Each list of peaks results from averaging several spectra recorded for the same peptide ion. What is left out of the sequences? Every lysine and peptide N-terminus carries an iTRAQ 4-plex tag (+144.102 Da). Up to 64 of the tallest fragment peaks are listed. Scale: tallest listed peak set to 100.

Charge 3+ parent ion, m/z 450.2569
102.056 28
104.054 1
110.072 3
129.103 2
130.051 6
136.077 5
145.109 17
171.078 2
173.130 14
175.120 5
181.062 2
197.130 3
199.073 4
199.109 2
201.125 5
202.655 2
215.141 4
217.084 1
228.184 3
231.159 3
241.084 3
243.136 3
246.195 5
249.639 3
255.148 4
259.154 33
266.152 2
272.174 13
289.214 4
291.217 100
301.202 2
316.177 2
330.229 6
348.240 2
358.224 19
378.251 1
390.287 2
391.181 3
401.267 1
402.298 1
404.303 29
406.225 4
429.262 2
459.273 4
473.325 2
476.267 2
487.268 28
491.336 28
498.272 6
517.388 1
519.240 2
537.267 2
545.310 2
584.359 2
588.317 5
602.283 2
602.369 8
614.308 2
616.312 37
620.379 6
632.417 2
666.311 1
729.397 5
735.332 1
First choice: NVEELESLK
Confidence: confident
Molecular formula: C53[13C]6H101N13[15N]2O20; Monoisotopic mass: 1347.7489 Da; Share of listed intensity explained: 77%; Cleavages seen: 8 of 8
Labelled peaks:
102.056  imm. E
145.109  whole tag
173.130  int SL-CO
199.073  int ES-H2O
201.125  int SL
202.655  y2^2+
215.141  int EL-CO
217.084  int ES
231.159  a1
243.136  int EL
259.154  b1
291.217  y1
330.229  a2
358.224  b2
404.303  y2
459.273  a3
473.325  y3-H2O
487.268  b3
491.336  y3
588.317  a4
602.369  y4-H2O
616.312  b4
620.379  y4
729.397  b5

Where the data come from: The biological material was derived from Plasmodium falciparum. Fragmented by HCD.